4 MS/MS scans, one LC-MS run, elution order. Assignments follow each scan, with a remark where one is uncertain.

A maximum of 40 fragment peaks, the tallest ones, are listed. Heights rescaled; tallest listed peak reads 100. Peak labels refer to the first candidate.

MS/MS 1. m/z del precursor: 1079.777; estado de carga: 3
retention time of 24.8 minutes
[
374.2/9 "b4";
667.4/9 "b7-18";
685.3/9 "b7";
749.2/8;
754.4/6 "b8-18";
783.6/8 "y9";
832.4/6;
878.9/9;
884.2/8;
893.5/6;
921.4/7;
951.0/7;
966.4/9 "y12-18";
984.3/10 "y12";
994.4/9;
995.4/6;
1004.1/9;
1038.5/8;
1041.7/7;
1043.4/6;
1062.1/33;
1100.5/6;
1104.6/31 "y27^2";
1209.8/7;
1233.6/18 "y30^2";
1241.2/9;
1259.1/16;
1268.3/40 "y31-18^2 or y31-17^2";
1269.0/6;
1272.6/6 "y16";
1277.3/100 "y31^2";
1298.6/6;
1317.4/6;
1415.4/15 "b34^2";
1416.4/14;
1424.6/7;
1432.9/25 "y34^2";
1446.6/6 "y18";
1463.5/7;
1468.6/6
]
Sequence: GDNSPTISGNSPSSN(+0.98)SSGGSSSSGGSSGGSSGGSSSSK
Estimated confidence: 0.45
Lower-ranked matches: GDNSPTISGN(+0.98)SPSSNSSGGSSSSGGSSGGSSGGSSSSK [0.10]
The fragments leave the site open.

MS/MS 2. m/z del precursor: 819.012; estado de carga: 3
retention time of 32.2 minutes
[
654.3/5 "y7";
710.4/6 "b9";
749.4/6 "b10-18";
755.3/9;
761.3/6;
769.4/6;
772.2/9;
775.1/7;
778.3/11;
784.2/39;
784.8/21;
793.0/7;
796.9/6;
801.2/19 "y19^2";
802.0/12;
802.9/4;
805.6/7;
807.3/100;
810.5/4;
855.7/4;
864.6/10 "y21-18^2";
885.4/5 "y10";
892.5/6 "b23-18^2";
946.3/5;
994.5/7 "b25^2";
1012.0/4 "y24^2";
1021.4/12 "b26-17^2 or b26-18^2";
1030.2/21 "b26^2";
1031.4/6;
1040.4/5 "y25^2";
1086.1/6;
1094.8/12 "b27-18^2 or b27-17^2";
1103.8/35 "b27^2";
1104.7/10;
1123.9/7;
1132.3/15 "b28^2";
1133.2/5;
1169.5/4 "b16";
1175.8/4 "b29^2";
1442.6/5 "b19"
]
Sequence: GGSSSGGGYGSGGGGSSSVKGSSGEAFGSS
Estimated confidence: 0.90
Protein match: Keratin, type II cytoskeletal 2 epidermal (KRT2, P35908)

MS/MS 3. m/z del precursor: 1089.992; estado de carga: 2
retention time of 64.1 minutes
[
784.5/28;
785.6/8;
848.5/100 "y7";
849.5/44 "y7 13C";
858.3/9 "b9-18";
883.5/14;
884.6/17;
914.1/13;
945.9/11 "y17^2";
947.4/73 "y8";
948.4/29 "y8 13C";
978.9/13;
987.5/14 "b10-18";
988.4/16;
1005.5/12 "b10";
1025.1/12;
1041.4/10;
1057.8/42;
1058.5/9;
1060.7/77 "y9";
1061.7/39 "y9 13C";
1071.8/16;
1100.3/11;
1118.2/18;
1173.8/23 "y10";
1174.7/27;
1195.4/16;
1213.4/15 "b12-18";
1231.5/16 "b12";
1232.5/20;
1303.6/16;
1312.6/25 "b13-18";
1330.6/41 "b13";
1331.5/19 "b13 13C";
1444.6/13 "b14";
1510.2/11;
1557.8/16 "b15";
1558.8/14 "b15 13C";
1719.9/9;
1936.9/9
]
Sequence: TGEGDGDDEEILVNLETM(+15.99)PK as its M+1 isotope
Estimated confidence: 0.90
Protein match: Tellurium resistance protein terD1 (terD1, Q186J1)

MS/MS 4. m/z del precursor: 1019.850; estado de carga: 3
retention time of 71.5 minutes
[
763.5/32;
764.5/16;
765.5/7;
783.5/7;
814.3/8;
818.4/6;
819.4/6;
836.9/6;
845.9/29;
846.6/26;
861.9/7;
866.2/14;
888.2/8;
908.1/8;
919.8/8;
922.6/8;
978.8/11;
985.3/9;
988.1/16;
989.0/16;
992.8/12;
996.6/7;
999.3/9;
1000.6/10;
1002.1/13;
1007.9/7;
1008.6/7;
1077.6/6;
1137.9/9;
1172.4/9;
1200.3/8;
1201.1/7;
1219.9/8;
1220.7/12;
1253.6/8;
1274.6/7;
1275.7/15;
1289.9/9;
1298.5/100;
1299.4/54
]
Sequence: not identified

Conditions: The sample was taken from Clostridioides difficile 050-P50-2011. The sample: material: cells (cytoplasmic proteome); genotype: wild type; treatment: low iron; dose: 0.2 µM iron; time: exponential growth phase; medium: Clostridium difficile minimal medium (CDMM). Protein digestion was performed with trypsin. Fragmentation by CID; spectra measured on LTQ Orbitrap Elite. Low-resolution MS/MS; allow 0.5 m/z on fragment masses.